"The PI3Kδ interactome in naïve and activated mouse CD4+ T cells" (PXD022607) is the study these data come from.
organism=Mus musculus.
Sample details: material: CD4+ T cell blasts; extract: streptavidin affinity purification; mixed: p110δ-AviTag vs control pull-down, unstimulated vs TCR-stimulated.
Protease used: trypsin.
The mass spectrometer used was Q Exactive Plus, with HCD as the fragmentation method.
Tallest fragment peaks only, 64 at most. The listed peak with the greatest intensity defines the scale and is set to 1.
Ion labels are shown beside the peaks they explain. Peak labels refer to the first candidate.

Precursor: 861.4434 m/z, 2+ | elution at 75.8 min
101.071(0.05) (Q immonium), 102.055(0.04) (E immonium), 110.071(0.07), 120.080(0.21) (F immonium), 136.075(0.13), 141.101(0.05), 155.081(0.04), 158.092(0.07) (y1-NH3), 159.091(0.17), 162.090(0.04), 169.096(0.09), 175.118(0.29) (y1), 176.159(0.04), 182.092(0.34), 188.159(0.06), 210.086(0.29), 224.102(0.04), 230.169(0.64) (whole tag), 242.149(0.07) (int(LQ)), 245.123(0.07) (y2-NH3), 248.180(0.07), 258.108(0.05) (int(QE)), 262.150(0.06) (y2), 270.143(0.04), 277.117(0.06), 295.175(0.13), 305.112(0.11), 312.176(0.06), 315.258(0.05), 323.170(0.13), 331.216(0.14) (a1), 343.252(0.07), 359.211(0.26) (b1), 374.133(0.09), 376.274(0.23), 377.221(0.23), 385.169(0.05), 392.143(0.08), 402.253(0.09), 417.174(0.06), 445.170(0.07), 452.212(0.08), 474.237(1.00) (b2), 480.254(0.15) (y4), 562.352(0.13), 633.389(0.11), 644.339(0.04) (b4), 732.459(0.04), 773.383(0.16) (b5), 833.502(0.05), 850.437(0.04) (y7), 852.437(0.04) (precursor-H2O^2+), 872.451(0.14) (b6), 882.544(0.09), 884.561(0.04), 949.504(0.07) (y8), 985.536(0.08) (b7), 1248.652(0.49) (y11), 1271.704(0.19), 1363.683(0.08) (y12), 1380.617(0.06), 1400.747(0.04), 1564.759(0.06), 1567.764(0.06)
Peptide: (+229.16)-EN(+0.98)GLEVLQEAFSR
Conf.: 99%
Other possibilities: nothing close
Formula: C72[13C]4H121N18[15N]O26
Calculated mass: 1720.8835 Da
Intensity explained: 52%
Bonds covered: 9 of 12
From protein: DnaJ heat shock protein family (Hsp40) member C13 (Dnajc13, D4AFX7)
Species: Mus musculus